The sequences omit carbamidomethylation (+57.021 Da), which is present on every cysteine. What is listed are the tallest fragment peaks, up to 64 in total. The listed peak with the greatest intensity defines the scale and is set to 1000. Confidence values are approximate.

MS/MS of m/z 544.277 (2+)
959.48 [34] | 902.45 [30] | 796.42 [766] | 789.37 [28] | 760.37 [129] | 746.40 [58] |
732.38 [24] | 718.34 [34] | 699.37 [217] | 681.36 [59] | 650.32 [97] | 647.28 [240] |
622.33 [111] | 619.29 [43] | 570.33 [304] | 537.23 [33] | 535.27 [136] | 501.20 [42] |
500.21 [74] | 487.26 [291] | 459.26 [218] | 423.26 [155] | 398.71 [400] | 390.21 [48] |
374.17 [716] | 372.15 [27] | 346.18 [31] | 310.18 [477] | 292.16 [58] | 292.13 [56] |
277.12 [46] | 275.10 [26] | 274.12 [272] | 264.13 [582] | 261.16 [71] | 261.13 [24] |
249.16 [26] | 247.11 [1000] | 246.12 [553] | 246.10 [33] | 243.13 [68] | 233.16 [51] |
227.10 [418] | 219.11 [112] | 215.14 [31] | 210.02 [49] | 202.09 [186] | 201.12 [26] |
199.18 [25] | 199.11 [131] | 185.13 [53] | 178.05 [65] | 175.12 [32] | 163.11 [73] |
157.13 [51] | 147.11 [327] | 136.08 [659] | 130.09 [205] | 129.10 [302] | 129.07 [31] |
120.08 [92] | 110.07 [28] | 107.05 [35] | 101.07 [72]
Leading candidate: QYPEFIYK
Estimated probability: 99%
Modifications: none
Elemental formula: C54H74N10O14
Theoretical neutral mass: 1086.5386 Da
Backbone bonds with an ion: 6 of 7
Precursor neutral mass: 1086.539 Da
Residues the ladder does not order: Q1-Y2
Peak annotations: 101.07 a1, 120.08 Imm-F, 129.10 y1-H2O, 130.09 y1-NH3, 136.08 Imm-Y, 147.11 y1, 199.11 int. PE-CO, 227.10 int. PE, 233.16 int. FI-CO, 261.16 int. FI, 264.13 a2, 274.12 b2-H2O, 275.10 b2-NH3, 277.12 int. EF, 292.13 b2, 292.16 y2-H2O, 310.18 y2, 372.15 b3-NH3, 374.17 int. PEF, 390.21 y6-NH3^2, 398.71 y6^2, 423.26 y3, 487.26 int. PEFI, 500.21 b4-H2O, 535.27 p-H2O^2, 537.23 int. YPEF, 570.33 y4, 647.28 b5-H2O, 650.32 int. PEFIY, 681.36 y5-H2O, 699.37 y5, 760.37 b6-H2O, 796.42 y6

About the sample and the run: Proteolysis was carried out with trypsin. Instrument: Q Exactive, HCD.